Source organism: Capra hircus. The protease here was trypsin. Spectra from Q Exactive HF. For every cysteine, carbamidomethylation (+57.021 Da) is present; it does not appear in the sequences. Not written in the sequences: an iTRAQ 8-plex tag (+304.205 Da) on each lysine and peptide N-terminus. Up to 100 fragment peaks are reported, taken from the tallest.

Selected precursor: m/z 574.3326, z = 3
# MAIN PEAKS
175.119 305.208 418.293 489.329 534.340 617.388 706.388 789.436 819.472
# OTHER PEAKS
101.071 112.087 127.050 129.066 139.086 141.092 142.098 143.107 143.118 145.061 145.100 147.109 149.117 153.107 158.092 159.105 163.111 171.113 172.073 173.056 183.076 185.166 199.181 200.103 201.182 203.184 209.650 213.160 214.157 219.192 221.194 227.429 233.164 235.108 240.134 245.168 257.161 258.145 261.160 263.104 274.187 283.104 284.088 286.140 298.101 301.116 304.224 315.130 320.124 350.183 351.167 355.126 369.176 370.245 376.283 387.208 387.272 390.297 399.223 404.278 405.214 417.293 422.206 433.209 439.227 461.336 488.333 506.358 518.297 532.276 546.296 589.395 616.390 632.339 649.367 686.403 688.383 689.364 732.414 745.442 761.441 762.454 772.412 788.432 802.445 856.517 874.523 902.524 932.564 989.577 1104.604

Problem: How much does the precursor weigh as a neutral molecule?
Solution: 1719.976 Da, calculated as (m/z − 1.00728) × 3.

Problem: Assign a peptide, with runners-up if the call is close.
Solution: IAQN(+0.98)GILGDFIVR (99%)

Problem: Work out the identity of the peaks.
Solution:
101.07,imm Q
112.09,imm R-NH3
143.12,internal GI-CO
145.06,internal N(+0.98)G-CO
158.09,y1-NH3
171.11,internal GI
173.06,internal N(+0.98)G
175.12,y1
185.17,internal IV-CO
200.10,internal AQ
213.16,internal IV
233.16,internal FI-CO
235.11,internal DF-CO
257.16,y2-NH3
261.16,internal FI
263.10,internal DF
274.19,y2
286.14,internal N(+0.98)GI
301.12,internal QN(+0.98)G
315.13,internal AQN(+0.98)
320.12,internal GDF
370.25,y3-NH3
387.27,y3
390.30,a1
399.22,internal N(+0.98)GIL
418.29,b1
433.21,internal LGDF
461.34,a2
489.33,b2
534.34,y4
589.40,a3
617.39,b3
632.34,y5-NH3
649.37,y5
688.38,y6-H2O
689.36,y6-NH3
706.39,y6
732.41,b4
761.44,a5
772.41,b5-NH3
789.44,b5
802.45,y7-NH3
819.47,y7
874.52,a6
902.52,b6
932.56,y8
989.58,y9
1104.60,y10

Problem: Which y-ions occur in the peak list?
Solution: y1, y2, y3, y4, y5, y6, y7, y8, y9 and y10.

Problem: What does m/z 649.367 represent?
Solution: The signal at m/z 649.367 corresponds to y5, namely the last 5 residues (DFIVR), charge 1+.